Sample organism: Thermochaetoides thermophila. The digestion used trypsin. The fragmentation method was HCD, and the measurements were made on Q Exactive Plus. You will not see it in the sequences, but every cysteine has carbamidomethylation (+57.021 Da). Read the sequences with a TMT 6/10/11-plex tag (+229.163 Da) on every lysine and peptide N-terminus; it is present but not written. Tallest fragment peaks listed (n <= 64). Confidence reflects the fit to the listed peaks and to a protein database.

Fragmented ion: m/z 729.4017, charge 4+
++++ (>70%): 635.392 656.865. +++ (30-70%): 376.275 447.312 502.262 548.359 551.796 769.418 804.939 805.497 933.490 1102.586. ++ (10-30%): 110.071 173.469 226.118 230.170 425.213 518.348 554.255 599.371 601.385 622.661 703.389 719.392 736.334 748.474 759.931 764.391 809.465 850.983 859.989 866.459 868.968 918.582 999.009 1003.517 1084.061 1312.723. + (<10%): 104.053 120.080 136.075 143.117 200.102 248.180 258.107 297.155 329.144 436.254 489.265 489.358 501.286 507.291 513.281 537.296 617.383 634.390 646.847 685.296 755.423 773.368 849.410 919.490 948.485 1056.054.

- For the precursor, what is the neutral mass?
  2913.578 Da, where the mass equals 4 times (m/z − 1.00728).

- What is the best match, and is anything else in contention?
  VGDAFFHVPLPQAQEMLGISTAK, high

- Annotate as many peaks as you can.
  [(376.275, "y1"), (447.312, "y2"), (548.359, "y3"), (635.392, "y4"), (748.474, "y5"), (805.497, "y6"), (918.582, "y7"), (501.286, "b3"), (719.392, "b5"), (866.459, "b6"), (1003.517, "b7"), (502.262, "b7^2"), (1102.586, "b8"), (551.796, "b8^2"), (1312.723, "b10"), (656.865, "b10^2"), (769.418, "b12^2"), (804.939, "b13^2"), (868.968, "b14^2"), (933.490, "b15^2"), (999.009, "b16^2"), (1084.061, "b18^2"), (617.383, "y4-H2O"), (200.102, "QA internal"), (226.118, "PQ internal"), (258.107, "QE internal"), (297.155, "PQA internal"), (329.144, "AQE internal"), (425.213, "PQAQ internal"), (436.254, "PLPQ internal"), (507.291, "PLPQA internal"), (554.255, "PQAQE internal"), (685.296, "PQAQEM internal"), (104.053, "immonium M"), (110.071, "immonium H"), (120.080, "immonium F"), (230.170, "whole tag")]